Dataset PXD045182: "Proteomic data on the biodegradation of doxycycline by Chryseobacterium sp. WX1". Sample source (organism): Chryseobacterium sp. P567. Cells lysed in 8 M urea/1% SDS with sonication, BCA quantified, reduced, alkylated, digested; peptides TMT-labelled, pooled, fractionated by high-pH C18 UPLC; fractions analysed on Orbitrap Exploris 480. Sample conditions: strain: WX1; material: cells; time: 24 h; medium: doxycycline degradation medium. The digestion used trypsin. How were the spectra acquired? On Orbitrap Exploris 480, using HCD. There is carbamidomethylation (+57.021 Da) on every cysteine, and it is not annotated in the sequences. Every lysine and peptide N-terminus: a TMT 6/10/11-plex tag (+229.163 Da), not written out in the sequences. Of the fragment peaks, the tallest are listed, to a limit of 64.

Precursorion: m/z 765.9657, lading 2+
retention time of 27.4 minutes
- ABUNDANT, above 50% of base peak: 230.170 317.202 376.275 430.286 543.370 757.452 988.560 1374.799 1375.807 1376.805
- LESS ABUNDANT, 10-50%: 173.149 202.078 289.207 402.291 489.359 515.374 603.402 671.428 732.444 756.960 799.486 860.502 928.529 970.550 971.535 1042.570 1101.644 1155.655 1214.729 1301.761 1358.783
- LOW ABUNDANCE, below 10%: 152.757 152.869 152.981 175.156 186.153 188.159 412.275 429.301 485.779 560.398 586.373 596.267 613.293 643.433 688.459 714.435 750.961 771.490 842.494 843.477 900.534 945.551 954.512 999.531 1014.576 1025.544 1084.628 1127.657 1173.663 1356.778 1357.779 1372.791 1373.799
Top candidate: SLIQQENIK
Conf.: 99%
Modified residues: only the fixed ones | Formula: C62[13C]8H121N15[15N]2O20 | Precursor error: -0.9 ppm | Share of listed intensity explained: 73% | Bond coverage: 8 of 8 | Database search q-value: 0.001 | Protein match: Amino acid adenylation domain-containing protein (EU348_18460, A0A411DRQ5) | Residues: 453-461 | Precursor neutral mass: 1529.917 Da
Labelled peaks: whole tag (230.170), a1 (289.207), b1 (317.202), y1 (376.275), a2 (402.291), b2-H2O (412.275), b2 (430.286), y6-H2O^2 (485.779), y2 (489.359), a3 (515.374), b3 (543.370), y3-NH3 (586.373), y3 (603.402), a4 (643.433), b4 (671.428), y4-H2O (714.435), y4 (732.444), precursor-H2O^2 (756.960), precursor-NH3^2 (757.452), a5 (771.490), b5 (799.486), y5-H2O (842.494), y5-NH3 (843.477), y5 (860.502), a6 (900.534), b6 (928.529), y6-H2O (970.550), y6-NH3 (971.535), y6 (988.560), a7 (1014.576), b7-NH3 (1025.544), b7 (1042.570), y7 (1101.644), a8 (1127.657), b8 (1155.655), y8 (1214.729)